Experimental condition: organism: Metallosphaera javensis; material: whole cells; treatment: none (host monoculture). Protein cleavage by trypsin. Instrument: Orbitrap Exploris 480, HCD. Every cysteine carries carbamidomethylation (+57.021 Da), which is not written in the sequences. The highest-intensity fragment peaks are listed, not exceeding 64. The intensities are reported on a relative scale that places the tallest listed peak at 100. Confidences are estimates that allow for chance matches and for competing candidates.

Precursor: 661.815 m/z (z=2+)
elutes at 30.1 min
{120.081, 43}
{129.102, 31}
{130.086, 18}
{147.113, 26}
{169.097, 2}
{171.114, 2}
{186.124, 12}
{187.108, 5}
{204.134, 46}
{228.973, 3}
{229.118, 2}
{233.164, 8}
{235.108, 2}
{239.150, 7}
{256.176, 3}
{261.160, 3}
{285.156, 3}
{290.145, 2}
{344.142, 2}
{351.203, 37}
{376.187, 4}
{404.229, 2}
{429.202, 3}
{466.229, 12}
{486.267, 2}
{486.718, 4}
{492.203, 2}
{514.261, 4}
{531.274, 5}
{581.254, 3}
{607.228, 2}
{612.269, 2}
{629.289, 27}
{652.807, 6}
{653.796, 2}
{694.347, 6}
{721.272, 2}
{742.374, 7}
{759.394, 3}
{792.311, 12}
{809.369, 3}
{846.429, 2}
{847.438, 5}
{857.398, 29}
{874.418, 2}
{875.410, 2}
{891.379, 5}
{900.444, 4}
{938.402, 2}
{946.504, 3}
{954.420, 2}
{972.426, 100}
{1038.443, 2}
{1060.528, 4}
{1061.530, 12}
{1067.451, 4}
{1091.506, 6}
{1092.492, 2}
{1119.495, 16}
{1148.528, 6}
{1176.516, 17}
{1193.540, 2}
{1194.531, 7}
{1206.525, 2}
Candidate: VREEDLDDFGK (prob. 99%)
PTMs: none; Formula: C56H87N15O22; Theoretical neutral mass: 1321.6150 Da; Matched intensity: 81%; Bonds covered: 9 of 10; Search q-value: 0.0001; Neutral mass: 1321.615 Da; Order not shown by the fragments: V1-R2
Interpreted peaks:
mz,ion
120.08,F immonium
129.10,y1-H2O
130.09,y1-NH3
147.11,y1
186.12,y2-H2O
187.11,y2-NH3
204.13,y2
229.12,int. DL
239.15,b2-NH3
256.18,b2
344.14,int. DLD
351.20,y3
429.20,b7^2+
466.23,y4
486.27,a4
486.72,b8^2+
514.26,b4
581.25,y5
629.29,b5
652.81,precursor-H2O^2+
694.35,y6
742.37,b6
809.37,y7
857.40,b7
938.40,y8
954.42,b8-H2O
972.43,b8
1067.45,y9
1091.51,a9
1119.50,b9
1148.53,a10
1176.52,b10
1206.53,y10-NH3